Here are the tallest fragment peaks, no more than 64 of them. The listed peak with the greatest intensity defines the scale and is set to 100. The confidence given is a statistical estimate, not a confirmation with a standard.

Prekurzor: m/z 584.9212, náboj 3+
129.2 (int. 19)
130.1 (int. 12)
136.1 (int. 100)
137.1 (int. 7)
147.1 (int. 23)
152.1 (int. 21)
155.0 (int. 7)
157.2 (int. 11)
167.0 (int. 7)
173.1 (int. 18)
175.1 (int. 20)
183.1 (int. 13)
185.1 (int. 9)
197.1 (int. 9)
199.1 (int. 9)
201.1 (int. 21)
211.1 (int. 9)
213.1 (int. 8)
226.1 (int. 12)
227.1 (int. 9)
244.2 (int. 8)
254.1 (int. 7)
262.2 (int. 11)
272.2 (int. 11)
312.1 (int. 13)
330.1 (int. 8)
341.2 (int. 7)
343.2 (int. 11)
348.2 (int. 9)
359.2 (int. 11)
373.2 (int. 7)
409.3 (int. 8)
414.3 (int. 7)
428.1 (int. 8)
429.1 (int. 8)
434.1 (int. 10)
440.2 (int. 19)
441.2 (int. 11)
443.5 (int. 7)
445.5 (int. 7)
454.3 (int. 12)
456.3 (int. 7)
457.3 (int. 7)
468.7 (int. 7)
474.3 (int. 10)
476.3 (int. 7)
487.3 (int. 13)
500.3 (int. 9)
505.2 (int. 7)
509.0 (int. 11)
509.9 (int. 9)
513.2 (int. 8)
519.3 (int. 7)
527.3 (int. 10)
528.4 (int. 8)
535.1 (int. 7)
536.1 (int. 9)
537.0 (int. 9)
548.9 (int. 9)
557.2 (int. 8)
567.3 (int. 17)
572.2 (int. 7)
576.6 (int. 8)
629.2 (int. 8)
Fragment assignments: no ion series assigned
Proposed peptides: no peptide assigned

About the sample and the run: Sampled organism(s): Mus musculus. Mass spectrometer: Orbitrap Fusion Lumos. Expect fragment mass errors of up to 0.5 m/z.